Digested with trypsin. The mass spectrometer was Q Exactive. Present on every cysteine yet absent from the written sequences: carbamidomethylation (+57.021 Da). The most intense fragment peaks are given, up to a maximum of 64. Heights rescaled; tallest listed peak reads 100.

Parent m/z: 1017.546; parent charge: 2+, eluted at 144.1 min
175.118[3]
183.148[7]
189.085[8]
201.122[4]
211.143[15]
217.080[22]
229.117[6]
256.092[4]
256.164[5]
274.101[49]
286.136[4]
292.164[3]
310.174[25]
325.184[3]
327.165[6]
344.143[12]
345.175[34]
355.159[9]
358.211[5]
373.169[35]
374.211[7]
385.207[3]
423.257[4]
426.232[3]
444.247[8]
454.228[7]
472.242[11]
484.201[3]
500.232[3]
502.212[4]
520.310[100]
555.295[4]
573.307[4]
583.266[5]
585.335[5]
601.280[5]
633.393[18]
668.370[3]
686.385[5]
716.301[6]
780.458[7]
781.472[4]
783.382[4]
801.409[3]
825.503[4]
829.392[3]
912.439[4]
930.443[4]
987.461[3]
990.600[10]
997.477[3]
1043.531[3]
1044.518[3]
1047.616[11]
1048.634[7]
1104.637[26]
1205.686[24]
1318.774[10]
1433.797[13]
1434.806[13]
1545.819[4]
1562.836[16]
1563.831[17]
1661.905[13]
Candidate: no reliable match